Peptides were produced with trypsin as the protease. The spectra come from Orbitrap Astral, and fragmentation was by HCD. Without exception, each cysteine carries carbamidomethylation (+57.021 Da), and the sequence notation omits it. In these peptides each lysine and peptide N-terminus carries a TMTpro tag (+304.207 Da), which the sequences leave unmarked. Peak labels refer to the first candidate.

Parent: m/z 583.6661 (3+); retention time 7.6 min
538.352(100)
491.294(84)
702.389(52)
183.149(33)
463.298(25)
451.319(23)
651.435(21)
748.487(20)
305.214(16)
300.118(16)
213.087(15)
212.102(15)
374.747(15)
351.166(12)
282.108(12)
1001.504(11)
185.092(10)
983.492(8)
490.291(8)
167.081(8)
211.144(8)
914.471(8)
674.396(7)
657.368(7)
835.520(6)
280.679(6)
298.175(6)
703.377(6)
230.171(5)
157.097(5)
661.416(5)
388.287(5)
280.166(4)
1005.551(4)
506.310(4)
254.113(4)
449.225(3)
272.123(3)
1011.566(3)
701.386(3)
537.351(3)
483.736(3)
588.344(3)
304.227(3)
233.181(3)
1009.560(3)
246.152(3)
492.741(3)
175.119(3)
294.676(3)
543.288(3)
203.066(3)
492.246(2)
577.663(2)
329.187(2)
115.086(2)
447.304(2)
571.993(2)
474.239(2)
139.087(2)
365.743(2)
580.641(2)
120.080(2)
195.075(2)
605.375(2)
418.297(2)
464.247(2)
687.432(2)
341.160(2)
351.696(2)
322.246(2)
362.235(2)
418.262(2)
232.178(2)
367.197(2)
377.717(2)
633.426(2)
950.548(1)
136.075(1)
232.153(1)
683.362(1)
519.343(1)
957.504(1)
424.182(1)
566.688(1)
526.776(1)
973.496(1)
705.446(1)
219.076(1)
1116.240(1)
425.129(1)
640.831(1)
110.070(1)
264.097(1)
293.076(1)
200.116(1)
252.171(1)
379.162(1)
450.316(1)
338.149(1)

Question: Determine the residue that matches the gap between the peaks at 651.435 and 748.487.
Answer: Difference 97.052, in line with proline (P) (residue mass 97.053).

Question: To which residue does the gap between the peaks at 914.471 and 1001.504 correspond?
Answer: Subtraction gives 87.033, which matches the residue mass of serine (S) (87.032).

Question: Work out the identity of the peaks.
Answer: 538.352 [y2]; 491.294 [b1]; 702.389 [b3]; 183.149 [PI-CO internal]; 463.298 [a1]; 451.319 [y1]; 651.435 [y3]; 748.487 [y4]; 305.214 [cleaved tag]; 300.118 [PDS internal]; 213.087 [PD internal]; 212.102 [PN internal]; 374.747 [y4^2+]; 282.108 [PDS-H2O internal]; 1001.504 [b6]; 185.092 [SP internal]; 983.492 [b6-H2O]; 167.081 [SP-H2O internal]; 211.144 [PI internal]; 914.471 [b5]; 674.396 [a3]; 835.520 [y5]; 298.175 [SPI internal]; 157.097 [SP-CO internal]; 280.166 [SPI-H2O internal]; 588.344 [b2]; 203.066 [DS internal]; 577.663 [prec-H2O^3+]; 365.743 [y4-H2O^2+]; 418.262 [y5^2+]; 633.426 [y3-H2O]; 950.548 [y6]; 424.182 [PNPD internal]

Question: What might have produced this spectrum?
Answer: WPNPDSPISK (prob. 0.99)

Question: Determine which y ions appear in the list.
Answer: y1, y2, y3, y4, y5 and y6.

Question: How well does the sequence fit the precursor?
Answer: m/z (calc) = 583.6657; error = +0.6 ppm.

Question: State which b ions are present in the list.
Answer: b1, b2, b3, b5 and b6.